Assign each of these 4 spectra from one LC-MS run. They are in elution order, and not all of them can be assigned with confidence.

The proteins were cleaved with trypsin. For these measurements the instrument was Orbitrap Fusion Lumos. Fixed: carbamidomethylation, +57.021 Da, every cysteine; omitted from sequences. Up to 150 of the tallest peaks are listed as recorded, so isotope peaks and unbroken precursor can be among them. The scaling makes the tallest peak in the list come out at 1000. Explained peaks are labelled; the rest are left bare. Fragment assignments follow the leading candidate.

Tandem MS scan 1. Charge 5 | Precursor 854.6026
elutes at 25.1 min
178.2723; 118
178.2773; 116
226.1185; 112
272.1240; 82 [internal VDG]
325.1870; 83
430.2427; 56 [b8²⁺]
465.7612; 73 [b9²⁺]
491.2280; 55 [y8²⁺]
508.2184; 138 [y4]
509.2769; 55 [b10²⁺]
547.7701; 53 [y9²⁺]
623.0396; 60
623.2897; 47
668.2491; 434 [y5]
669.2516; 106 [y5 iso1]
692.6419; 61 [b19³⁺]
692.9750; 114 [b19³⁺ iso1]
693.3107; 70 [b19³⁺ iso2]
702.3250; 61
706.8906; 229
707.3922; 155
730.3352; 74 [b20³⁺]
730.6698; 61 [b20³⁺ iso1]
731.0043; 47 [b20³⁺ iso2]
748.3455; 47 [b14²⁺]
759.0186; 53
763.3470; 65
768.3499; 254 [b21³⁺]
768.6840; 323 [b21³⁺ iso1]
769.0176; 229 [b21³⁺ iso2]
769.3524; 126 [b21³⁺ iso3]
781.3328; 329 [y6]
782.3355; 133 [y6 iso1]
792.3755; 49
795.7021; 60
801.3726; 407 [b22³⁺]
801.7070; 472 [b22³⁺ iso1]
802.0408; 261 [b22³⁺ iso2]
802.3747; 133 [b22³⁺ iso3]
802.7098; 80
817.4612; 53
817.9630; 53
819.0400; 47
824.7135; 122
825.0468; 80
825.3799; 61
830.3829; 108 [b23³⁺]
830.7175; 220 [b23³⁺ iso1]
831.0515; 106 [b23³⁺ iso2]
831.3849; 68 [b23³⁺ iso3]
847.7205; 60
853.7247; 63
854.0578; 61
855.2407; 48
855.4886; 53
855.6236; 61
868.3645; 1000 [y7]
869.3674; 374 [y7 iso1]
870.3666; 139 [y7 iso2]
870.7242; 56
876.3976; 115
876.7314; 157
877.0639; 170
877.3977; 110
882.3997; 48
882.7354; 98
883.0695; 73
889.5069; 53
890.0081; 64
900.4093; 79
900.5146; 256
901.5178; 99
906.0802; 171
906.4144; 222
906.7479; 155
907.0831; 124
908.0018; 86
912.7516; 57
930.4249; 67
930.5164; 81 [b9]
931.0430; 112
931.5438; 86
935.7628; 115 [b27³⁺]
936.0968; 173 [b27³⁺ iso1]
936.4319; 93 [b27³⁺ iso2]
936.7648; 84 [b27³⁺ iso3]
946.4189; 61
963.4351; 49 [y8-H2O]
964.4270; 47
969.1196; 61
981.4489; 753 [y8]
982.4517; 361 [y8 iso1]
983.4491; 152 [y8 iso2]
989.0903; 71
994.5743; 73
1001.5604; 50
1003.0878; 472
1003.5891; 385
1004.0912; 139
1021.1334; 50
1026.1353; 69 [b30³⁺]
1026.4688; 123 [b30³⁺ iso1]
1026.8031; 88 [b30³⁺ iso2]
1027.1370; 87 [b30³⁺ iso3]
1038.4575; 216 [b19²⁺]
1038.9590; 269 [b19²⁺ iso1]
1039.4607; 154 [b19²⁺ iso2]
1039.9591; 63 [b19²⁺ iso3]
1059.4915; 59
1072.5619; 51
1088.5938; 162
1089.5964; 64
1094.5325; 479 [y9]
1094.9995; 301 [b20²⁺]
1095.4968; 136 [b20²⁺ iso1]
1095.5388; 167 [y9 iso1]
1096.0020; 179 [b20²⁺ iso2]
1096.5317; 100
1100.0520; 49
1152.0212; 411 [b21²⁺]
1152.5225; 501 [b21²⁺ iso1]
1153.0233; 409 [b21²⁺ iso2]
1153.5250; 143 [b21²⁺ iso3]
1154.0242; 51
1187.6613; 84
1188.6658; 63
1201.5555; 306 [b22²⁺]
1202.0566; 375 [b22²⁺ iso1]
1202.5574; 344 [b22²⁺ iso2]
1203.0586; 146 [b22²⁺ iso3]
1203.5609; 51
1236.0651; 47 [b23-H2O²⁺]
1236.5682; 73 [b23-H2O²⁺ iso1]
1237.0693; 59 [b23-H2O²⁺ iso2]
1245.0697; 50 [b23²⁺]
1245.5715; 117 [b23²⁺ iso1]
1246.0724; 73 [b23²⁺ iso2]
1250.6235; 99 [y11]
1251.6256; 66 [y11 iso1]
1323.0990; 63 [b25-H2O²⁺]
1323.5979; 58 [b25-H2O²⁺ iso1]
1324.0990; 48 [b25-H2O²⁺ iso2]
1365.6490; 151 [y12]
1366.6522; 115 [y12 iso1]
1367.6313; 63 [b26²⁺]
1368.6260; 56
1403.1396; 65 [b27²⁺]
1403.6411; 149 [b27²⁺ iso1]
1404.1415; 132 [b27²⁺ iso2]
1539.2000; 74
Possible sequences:
1) SVIHHLTAASSEM(ox)DEEHGQLNVSSSAAVDGVIISLCCNSK (99%)
Order not shown by the fragments: S1-A8, S11-D14, E15-Q19, S24-A26, C37-K40

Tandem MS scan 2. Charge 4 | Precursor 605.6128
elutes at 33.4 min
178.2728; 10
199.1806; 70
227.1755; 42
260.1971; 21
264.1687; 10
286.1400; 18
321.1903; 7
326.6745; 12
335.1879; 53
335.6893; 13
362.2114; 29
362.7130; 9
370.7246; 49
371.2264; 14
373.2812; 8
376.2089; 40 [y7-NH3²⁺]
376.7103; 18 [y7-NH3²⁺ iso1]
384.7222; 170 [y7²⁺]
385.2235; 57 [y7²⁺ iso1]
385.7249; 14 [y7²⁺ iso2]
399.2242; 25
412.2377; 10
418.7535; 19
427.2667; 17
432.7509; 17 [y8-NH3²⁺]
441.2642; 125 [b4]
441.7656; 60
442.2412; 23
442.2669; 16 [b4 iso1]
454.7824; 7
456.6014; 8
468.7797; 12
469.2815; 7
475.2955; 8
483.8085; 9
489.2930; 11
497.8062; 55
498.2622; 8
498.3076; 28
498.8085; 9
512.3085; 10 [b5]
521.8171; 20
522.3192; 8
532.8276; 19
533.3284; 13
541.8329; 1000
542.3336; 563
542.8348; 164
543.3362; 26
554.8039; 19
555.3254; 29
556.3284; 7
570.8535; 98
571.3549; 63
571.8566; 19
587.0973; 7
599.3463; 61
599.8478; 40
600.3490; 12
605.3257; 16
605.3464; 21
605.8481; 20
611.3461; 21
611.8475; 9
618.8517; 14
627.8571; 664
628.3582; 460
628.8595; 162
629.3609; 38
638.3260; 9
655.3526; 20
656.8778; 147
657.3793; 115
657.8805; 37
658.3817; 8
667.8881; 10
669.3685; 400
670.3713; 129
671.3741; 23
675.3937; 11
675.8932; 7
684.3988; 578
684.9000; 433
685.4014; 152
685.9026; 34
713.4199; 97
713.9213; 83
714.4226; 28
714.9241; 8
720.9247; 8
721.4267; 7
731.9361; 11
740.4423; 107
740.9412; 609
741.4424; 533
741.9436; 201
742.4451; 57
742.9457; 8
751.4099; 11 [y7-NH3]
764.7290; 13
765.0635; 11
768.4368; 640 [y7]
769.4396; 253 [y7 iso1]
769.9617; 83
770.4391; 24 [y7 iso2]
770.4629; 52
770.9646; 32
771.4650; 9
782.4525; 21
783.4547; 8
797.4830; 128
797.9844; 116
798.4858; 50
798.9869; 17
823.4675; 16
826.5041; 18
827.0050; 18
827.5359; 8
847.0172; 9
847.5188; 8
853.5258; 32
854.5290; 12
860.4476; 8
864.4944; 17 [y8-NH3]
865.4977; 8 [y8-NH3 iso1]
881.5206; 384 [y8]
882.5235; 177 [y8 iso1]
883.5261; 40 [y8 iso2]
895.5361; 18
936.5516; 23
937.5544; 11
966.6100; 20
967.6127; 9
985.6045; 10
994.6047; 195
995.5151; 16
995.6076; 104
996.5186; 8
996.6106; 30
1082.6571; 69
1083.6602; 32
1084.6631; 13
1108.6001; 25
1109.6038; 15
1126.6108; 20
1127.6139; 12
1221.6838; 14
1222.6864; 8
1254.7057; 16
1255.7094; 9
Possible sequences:
1) (ac)-LTALAPPALPGIPRQLPTAPARR (60%)
2) something unlisted (40%)

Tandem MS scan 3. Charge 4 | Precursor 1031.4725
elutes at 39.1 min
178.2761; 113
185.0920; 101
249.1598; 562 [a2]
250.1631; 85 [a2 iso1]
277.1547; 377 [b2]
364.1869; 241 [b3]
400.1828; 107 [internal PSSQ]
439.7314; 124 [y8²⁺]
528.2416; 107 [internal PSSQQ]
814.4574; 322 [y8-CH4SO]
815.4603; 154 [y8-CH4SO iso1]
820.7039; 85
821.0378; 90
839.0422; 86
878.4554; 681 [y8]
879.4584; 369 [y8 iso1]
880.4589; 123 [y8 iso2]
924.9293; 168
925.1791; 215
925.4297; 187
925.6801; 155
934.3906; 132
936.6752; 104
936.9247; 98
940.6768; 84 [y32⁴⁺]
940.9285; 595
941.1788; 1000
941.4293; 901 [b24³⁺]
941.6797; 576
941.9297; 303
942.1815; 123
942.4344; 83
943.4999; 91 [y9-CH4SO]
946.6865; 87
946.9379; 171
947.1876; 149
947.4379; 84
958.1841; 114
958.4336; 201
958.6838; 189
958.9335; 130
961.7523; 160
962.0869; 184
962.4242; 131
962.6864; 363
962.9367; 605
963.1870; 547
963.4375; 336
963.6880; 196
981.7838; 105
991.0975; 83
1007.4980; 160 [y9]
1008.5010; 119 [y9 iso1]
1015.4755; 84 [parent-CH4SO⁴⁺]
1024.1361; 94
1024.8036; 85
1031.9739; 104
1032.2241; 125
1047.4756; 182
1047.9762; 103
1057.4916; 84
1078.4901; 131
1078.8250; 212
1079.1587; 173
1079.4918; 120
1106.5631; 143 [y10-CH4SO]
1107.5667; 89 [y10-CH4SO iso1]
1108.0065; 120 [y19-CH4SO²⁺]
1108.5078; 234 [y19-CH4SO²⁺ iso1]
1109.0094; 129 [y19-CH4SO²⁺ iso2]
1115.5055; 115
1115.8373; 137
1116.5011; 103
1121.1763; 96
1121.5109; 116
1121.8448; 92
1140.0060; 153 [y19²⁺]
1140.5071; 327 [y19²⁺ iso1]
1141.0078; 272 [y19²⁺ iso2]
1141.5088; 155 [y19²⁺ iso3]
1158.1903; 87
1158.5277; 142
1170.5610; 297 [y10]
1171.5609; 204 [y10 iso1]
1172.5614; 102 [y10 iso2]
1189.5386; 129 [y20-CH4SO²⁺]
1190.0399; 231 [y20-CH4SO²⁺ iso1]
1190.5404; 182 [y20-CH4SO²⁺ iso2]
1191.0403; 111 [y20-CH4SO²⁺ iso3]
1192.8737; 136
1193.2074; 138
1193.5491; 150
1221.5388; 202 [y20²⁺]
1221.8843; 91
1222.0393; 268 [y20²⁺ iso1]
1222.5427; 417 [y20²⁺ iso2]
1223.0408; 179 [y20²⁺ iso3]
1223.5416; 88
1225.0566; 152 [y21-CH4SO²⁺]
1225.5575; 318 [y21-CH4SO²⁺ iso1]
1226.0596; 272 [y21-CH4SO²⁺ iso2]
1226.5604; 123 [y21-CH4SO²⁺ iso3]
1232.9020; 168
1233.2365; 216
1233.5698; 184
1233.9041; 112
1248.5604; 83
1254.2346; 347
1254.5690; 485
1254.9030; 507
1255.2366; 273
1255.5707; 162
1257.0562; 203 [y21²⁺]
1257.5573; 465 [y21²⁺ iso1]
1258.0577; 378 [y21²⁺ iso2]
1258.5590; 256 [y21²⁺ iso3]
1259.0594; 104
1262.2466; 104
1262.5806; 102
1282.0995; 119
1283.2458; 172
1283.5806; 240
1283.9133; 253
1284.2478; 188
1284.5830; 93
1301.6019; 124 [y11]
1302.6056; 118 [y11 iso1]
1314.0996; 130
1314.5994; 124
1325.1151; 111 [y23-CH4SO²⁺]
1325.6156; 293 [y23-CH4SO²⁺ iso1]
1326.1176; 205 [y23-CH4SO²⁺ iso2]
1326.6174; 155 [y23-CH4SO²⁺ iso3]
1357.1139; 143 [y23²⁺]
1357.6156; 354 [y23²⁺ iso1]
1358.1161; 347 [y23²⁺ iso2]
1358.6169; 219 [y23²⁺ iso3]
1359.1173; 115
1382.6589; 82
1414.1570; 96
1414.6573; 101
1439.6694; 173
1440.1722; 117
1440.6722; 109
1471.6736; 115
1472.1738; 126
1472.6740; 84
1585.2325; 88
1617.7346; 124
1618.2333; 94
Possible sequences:
1) LYSPSSQQYQDISIAYGEHLM(ox)QEHMYEPAGLM(ox)FAR (85%)
2) something unlisted (15%)
Order not shown by the fragments: L1-Y2, P4-I12, S13-I14, G17-H24, P28-R35

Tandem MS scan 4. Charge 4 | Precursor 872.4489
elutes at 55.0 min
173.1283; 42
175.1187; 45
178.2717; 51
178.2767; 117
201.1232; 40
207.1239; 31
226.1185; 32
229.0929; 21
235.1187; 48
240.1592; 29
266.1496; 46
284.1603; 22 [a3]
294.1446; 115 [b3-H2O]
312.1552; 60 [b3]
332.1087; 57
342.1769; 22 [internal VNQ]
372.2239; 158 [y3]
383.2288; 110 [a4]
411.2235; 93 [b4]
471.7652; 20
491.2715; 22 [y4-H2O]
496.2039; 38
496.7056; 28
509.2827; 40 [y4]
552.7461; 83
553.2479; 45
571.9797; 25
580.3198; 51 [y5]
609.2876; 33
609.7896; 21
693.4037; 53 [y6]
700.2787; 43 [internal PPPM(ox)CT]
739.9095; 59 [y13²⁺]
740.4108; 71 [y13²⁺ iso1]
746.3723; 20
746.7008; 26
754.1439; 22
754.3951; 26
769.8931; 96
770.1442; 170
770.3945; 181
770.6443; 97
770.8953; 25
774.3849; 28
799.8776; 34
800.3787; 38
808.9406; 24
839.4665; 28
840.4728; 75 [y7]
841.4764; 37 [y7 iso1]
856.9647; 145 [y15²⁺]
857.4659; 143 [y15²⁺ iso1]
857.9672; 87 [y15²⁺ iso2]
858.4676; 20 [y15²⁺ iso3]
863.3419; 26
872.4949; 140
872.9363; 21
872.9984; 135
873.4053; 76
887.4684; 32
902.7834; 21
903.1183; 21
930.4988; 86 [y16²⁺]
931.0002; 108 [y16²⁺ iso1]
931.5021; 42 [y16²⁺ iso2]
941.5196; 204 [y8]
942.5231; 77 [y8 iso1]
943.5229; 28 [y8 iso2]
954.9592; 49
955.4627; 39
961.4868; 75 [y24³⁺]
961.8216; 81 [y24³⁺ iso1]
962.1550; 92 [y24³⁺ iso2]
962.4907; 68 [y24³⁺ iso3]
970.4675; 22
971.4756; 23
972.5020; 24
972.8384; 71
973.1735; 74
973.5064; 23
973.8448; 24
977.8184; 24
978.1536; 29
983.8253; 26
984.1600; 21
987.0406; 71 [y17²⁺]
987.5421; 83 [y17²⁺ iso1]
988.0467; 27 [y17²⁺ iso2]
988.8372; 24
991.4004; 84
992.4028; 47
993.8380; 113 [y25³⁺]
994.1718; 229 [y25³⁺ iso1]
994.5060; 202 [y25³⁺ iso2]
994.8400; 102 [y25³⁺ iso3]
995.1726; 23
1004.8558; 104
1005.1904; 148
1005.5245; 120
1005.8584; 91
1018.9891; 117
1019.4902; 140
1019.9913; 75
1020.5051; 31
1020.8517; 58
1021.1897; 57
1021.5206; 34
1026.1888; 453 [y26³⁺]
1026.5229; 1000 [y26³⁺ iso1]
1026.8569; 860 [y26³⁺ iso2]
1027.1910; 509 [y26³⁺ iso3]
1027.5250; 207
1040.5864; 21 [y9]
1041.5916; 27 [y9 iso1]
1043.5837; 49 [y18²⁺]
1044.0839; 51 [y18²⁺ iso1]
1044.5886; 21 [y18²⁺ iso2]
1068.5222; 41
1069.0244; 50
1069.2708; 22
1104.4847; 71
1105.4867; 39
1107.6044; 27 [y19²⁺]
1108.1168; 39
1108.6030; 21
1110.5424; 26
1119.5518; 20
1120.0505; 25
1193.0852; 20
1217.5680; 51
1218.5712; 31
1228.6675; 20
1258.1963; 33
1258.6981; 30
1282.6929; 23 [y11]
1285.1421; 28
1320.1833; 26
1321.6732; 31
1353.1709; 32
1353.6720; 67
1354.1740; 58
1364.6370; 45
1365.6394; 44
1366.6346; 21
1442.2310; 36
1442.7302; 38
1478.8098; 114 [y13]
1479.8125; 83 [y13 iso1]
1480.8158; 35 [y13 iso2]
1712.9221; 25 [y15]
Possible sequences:
1) (pyro)-QTVVPPPM(ox)CTYQLLFPHPVNQVTFLAHPQK (99%)
Order not shown by the fragments: Q1-V3, P7-Y11, P16-H17, P18-V19, N20-Q21, P28-K30